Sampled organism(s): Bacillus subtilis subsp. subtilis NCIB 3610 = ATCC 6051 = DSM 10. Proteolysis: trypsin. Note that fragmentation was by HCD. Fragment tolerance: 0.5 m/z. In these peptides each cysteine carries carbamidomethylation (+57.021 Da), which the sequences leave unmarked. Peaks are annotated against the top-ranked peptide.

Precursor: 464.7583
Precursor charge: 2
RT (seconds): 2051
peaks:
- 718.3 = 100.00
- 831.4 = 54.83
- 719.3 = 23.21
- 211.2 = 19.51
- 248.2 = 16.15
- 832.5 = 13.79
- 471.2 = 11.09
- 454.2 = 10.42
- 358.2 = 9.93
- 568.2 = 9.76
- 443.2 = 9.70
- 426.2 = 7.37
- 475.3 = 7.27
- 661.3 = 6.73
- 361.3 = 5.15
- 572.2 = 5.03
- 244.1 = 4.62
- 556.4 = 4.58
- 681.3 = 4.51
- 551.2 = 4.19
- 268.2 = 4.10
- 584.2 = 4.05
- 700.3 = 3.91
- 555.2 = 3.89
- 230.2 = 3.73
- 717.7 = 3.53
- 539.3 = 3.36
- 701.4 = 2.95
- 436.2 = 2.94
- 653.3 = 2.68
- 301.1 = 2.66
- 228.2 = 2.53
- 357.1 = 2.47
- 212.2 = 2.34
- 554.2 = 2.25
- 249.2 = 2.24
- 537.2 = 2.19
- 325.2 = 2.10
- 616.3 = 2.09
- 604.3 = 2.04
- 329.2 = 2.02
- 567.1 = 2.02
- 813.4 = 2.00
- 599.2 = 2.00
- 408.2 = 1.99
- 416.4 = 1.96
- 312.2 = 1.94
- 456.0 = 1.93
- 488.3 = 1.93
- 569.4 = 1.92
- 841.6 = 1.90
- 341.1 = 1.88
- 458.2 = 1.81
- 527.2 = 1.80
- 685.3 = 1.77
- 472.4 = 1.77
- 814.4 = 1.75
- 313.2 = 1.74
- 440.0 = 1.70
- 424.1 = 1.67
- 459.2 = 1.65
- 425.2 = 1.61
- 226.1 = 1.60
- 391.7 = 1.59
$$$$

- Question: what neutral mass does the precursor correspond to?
  927.502 Da, obtained as 2 × (m/z − 1.00728).

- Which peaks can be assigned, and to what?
  m/z 248.2: y2 +TK
m/z 361.3: y3 +I
m/z 475.3: y4 +N
m/z 604.3: y5 +E
m/z 661.3: y6 +G
m/z 718.3: y7 +G
m/z 831.4: y8 +L
m/z 211.2: b2 +PL
m/z 268.2: b3 +G
m/z 325.2: b4 +G
m/z 454.2: b5 +E
m/z 568.2: b6 +N
m/z 681.3: b7 +I
m/z 230.2: y2-H2O
m/z 700.3: y7-H2O
m/z 813.4: y8-H2O
m/z 436.2: b5-H2O
m/z 551.2: b6-NH3
m/z 426.2: a5
m/z 719.3: y7 isotope
m/z 832.5: y8 isotope

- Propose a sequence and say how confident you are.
  PLGGENITK
Confidence: confident

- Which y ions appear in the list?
  y2, y3, y4, y5, y6, y7 and y8.

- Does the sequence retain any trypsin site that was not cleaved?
  It has none.